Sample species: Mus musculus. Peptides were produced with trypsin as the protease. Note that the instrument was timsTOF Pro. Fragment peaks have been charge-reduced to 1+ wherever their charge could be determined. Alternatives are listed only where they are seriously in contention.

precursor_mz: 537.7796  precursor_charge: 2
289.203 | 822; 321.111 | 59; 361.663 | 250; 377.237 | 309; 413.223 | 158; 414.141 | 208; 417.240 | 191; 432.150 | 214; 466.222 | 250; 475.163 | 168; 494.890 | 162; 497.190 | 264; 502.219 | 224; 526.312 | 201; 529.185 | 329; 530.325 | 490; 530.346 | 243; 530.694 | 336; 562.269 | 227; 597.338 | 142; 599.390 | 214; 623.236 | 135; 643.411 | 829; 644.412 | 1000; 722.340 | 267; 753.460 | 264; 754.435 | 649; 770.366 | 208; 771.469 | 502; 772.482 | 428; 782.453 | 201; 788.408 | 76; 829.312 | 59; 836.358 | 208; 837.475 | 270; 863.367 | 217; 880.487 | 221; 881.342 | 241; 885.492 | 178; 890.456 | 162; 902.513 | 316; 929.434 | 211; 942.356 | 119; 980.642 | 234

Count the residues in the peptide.
The peptide has 8 residues.

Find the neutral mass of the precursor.
In daltons, 1073.545, from (m/z − 1.00728) × 2.

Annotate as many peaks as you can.
417.240 -> y3, 530.325 -> y4, 643.411 -> y5, 771.469 -> y6, 885.492 -> y7, 432.150 -> b3, 753.460 -> y6-H2O, 754.435 -> y6-NH3, 377.237 -> y6-H2O++, 414.141 -> b3-H2O

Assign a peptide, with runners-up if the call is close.
(ac)-M(ox)NQLILER
How sure: very high, 99%
Competing matches: none in contention

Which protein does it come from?
cDNA sequence BC002059 (BC002059, Q99M29), residues 1 to 8.